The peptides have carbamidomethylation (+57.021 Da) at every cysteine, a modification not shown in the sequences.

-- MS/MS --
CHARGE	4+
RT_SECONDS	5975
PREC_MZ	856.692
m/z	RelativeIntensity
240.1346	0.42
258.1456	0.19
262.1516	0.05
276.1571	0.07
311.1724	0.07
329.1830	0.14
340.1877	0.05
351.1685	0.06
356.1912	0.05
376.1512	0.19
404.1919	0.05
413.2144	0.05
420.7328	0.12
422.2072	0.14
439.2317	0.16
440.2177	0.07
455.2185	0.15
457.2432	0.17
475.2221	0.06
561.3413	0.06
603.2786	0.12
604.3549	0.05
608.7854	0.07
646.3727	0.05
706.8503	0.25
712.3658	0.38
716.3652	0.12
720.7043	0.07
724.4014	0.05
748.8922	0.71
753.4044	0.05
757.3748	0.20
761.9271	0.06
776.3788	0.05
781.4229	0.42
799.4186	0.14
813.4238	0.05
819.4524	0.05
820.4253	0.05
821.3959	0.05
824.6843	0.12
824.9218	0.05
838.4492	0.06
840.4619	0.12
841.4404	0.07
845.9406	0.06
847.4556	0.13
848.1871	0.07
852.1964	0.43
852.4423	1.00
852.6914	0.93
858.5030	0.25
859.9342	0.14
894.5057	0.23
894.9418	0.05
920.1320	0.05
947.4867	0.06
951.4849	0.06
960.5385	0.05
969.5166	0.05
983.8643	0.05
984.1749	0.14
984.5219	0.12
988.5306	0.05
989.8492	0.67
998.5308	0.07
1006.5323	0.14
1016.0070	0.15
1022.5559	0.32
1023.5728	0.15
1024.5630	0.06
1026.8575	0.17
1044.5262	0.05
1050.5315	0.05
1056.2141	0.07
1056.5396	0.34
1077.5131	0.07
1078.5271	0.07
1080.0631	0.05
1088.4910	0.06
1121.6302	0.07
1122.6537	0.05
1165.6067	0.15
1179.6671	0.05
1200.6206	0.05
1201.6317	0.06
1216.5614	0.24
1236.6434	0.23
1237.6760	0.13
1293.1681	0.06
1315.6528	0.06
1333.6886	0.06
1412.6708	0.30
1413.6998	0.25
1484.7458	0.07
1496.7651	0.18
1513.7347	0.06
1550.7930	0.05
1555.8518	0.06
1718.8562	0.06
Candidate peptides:
  EKAQPLEDLAGLKELFQTPVCTDKPTTHEK [very strong]
Molecular formula: C150H243N39O50S; Monoisotopic mass: 3422.7392 Da; Matched intensity: 53%; Backbone bonds with an ion: 19 of 29; Protein: Proliferation marker protein Ki-67 (MKI67, P46013); Position in protein: 1459-1488; Species: Homo sapiens; Precursor neutral mass: 3422.739 Da
Peak annotations: 852.4423 precursor-NH3^4, 852.6914 precursor-NH3^4 isotope, 989.8492 y26^3, 852.1964 precursor-H2O^4, 240.1346 b2-H2O, 712.3658 y6, 1056.5396 y9, 1412.6708 y12, 706.8503 y12^2, 1216.5614 y10, 757.3748 y13^2, 258.1456 b2, 457.2432 b4, 439.2317 b4-H2O, 455.2185 internal PLED, 1016.0070 y17^2, 329.1830 b3, 1006.5323 b18^2, 840.4619 y7, 420.7328 y7^2, 276.1571 y2, 608.7854 y10^2, 1078.5271 b10-NH3, 311.1724 b3-H2O, 440.2177 b4-NH3, 1056.2141 y28^3, 1513.7347 y13, 951.4849 y16^2, 1315.6528 y11, 761.9271 b14^2, 838.4492 y22^3, 947.4867 b17-NH3^2, 821.3959 y14^2, 340.1877 internal PLE, 894.9418 y15^2, 753.4044 b14-NH3^2, 413.2144 y3, 1200.6206 y21^2, 1080.0631 y18^2
Probable co-eluting peptide: ITPYDVQLGYSVLSR, charge 2, m/z 855.96; its peaks: 262.1516 y2, 561.3413 y5, 724.4014 y6, 781.4229 y7, 894.5057 y8, 1121.6302 y10

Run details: Source organism: Homo sapiens. The enzyme used for digestion was trypsin. The fragmentation method was HCD.